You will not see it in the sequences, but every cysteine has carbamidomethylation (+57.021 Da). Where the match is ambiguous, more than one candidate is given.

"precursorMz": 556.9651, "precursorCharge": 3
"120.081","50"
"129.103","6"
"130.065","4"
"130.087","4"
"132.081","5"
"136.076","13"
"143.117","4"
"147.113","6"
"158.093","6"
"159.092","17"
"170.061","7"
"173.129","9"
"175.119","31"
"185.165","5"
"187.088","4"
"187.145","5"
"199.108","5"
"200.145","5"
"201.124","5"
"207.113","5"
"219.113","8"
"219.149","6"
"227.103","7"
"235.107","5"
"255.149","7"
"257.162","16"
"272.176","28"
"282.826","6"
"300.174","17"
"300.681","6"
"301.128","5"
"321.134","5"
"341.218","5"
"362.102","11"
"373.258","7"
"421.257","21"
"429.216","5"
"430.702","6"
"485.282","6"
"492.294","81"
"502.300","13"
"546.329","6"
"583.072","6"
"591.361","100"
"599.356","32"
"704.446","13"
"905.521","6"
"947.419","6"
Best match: WIESFTNSLVAFVR (99%)
Modifications: none
Theoretical neutral mass: 1667.8671 Da
Precursor mass error: +3.8 ppm
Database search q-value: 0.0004
Measured neutral mass: 1667.873 Da
Residues the ladder does not order: W1-I2, S4-T6, N7-S8, F12-V13
Peak identities: 175.119 -> y1 | 421.257 -> y3 | 492.294 -> y4 | 591.361 -> y5 | 704.446 -> y6 | 905.521 -> y8 | 300.174 -> b2 | 429.216 -> b3 | 158.093 -> y1-NH3 | 257.162 -> y2-NH3 | 947.419 -> b8-H2O | 272.176 -> a2 | 173.129 -> internal SL-CO | 201.124 -> internal SL | 207.113 -> internal SF-CO | 219.113 -> internal AF | 235.107 -> internal SF | 120.081 -> F immonium | 159.092 -> W immonium

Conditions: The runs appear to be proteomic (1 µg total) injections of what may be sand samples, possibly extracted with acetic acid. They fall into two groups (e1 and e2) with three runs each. Enzymatic digestion was performed using trypsin. For these spectra the fragmentation method was HCD.